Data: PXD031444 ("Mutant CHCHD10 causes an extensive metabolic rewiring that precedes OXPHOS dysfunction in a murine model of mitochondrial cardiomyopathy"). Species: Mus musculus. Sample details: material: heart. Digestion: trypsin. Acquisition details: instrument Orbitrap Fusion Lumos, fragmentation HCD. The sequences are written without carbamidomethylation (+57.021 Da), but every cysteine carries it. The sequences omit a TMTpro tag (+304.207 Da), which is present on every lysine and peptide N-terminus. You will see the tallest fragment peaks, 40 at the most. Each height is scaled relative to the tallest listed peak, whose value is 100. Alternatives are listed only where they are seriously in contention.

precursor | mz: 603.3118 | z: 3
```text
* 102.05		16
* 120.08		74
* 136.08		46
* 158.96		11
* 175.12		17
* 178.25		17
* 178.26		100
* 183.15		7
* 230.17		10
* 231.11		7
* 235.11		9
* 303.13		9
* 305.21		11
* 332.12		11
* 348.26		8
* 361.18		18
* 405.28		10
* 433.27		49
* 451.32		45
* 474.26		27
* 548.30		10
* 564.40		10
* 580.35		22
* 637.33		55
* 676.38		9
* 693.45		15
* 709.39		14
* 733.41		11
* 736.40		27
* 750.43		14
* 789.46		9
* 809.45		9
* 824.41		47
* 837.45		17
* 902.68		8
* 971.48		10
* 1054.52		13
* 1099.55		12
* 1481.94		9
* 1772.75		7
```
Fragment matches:
| m/z | ion |
|---|---|
| 102.05 | imm. E |
| 120.08 | imm. F |
| 136.08 | imm. Y |
| 175.12 | y(1) |
| 305.21 | intact tag |
| 361.18 | y(3) |
| 405.28 | a(1) |
| 433.27 | b(1) |
| 474.26 | y(4) |
| 637.33 | y(5) |
| 709.39 | b(3) |
| 736.40 | y(6) |
| 824.41 | b(4) |
| 837.45 | y(7) |
| 971.48 | b(5) |
| 1054.52 | b(6)-H2O |
| 1099.55 | y(9) |
Possible peptides:
- QFEDFTVYLGER: 99%
Calculated mass: 1806.9113 Da
Matched intensity: 56%
Taxon: Mus musculus